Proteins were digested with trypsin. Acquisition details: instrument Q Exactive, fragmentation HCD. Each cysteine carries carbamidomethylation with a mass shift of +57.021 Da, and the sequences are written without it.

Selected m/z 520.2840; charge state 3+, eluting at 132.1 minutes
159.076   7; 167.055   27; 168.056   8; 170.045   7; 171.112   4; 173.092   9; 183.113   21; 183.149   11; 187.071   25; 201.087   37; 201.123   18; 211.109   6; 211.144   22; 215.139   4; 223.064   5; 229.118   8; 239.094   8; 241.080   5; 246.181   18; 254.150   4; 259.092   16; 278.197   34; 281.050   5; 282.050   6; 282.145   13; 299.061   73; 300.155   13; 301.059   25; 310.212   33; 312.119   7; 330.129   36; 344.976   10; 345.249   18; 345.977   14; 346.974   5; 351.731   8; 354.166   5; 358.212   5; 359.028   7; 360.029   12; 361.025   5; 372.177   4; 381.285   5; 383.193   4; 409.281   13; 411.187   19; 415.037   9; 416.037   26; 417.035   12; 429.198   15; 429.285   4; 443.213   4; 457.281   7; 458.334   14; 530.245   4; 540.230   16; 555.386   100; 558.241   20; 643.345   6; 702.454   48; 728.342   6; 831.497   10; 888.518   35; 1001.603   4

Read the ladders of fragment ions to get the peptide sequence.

The precursor has m/z 520.2840 and charge 3+, which gives a neutral mass of 1557.830 Da.

y ladder as read from the C-terminus, with water plus a proton (19.018) as the base:
y2 246.181: +227.163 = possibly K + V
y3 345.249: +99.068 = V
y4 458.334: +113.085 = L/I
y5 555.386: +97.052 = P
y6 702.454: +147.068 = F
y7 831.497: +129.043 = E
y8 888.518: +57.021 = G
y9 1001.603: +113.085 = L/I
From the end of the y ladder to the whole peptide (MH+): 557.23 = residues not identified by this step

b ladder from the N-terminus, baseline proton = 1.007:
b2 229.118: +228.111 = possibly D + L/I, or E + V, or M + P
b3 300.155: +71.037 = A
b4 429.198: +129.043 = E
b5 558.241: +129.043 = E
b7 728.342: +170.101 = possibly A + V, or G + L/I

Combined: <228.111>AEELGEFPLV<227.163>. These steps give only the mass of each gap. Leu and Ile weigh the same, so both are written L.

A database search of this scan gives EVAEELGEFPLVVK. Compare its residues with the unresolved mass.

Gap 228.111 -> EV (228.111)
Gap 227.163 -> VK (227.163)
Its calculated mass is 1557.829 Da, and the precursor gives 1557.830.

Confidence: 99%
Interpreted peaks: 246.181 -> y2+; 345.249 -> y3+; 458.334 -> y4+; 555.386 -> y5+; 278.197 -> y5++; 702.454 -> y6+; 351.731 -> y6++; 831.497 -> y7+; 888.518 -> y8+; 1001.603 -> y9+; 229.118 -> b2+; 300.155 -> b3+; 429.198 -> b4+; 558.241 -> b5+; 728.342 -> b7+; 211.109 -> b2-H2O+; 282.145 -> b3-H2O+; 411.187 -> b4-H2O+; 540.230 -> b5-H2O+; 201.123 -> a2+; 530.245 -> a5+; 159.076 -> internal GE-CO; 171.112 -> internal VA; 173.092 -> internal AE-CO; 183.149 -> internal PL-CO; 187.071 -> internal GE; 201.087 -> internal AE; 211.144 -> internal PL; 241.080 -> internal EE-H2O; 259.092 -> internal EE; 310.212 -> internal PLV; 312.119 -> internal AEE-H2O; 330.129 -> internal AEE; 354.166 -> internal EEL-H2O; 358.212 -> internal FPL; 372.177 -> internal EEL; 409.281 -> internal PLVV; 443.213 -> internal AEEL; 457.281 -> internal FPLV